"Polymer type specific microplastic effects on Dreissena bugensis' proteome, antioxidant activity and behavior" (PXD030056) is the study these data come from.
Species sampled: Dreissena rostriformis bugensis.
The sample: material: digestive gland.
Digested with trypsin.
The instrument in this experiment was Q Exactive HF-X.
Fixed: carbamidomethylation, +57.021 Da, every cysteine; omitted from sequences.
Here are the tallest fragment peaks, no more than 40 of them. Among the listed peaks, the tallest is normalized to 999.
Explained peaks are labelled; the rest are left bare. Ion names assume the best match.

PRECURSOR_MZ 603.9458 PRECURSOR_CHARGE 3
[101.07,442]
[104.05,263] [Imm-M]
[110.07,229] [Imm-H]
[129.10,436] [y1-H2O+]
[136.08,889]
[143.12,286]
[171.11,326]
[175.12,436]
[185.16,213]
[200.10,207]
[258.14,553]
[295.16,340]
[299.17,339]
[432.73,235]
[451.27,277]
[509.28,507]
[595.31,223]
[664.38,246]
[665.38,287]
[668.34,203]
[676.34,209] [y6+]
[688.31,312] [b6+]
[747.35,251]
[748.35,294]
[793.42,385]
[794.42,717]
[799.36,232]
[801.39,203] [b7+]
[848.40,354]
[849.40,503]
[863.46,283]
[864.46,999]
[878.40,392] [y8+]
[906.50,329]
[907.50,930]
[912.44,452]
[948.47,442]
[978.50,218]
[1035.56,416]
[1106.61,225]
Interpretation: SDIEKDIMSDTSGHFK
Confidence in the match: high
Could also be: none found
Modified residues: none | Elemental formula: C76H120N20O29S | Calculated mass: 1808.8251 Da | Error: -5.2 ppm | Share of listed intensity explained: 14% | Backbone bonds with an ion: 4 of 15 | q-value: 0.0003 | Source protein: Annexin (DPMN_055249, A0A9D4HQH4) | Location: 135-150 | Order not fixed by the main ion series: S1-D6, S9-D10, T11-K16